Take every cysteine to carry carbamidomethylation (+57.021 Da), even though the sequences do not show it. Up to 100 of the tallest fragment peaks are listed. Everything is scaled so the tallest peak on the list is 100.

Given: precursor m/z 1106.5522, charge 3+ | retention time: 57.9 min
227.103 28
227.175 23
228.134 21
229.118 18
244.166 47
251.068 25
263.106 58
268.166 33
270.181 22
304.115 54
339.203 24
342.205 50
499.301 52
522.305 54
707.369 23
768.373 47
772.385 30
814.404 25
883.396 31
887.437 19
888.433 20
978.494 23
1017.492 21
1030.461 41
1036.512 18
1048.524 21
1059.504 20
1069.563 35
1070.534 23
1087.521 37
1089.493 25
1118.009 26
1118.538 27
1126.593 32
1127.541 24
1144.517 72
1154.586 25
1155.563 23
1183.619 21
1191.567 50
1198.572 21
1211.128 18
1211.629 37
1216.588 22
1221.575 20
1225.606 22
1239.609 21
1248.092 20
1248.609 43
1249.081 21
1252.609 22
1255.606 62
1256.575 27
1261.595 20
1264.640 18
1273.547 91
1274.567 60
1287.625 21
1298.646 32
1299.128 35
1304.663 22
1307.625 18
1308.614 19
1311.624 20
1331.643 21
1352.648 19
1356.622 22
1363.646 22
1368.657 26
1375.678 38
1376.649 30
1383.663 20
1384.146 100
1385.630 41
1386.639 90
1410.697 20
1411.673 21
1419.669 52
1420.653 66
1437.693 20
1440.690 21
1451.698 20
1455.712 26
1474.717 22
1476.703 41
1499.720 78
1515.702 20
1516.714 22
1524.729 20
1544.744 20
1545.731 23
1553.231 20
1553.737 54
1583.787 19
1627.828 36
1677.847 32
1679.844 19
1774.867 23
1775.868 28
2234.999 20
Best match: VLGPLAGNTLFTEDDFKLLENFDMDLYAR (prob. 0.99)
Modified residues: none
Elemental formula: C151H229N35O47S
Calculated mass: 3316.6326 Da
Precursor error: +0.7 ppm
Backbone bonds with an ion: 17 of 28
Order not shown by the fragments: V1-L2, P4-L5, G7-T9, T12-D15, M24-D25, L26-R29
Ions assigned: internal LGP at 268.166 | b3 at 270.181 | internal GPLA at 339.203 | y4 at 522.305 | y6 at 768.373 | y13 2+ at 814.404 | y7 at 883.396 | y8 at 1030.461 | y18 2+ at 1118.009 | y9 at 1144.517 | y19 2+ at 1191.567 | y20 2+ at 1248.092 | y10 at 1273.547 | y23 2+ at 1384.146 | y11 at 1386.639 | y24 2+ at 1419.669 | y12 at 1499.720 | y26-H2O 2+ at 1515.702 | y26 2+ at 1524.729 | y27-NH3 2+ at 1544.744 | y27 2+ at 1553.231 | y27 2+ isotope at 1553.737 | y13 at 1627.828 | y14 at 1774.867 | y14 isotope at 1775.868 | y18 at 2234.999

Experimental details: Sampled organism(s): Pocillopora acuta. Sample details: material: whole larvae (pool of 10); time: stage 4 settler. The peptides result from digestion with trypsin. These are HCD spectra acquired on Q Exactive HF.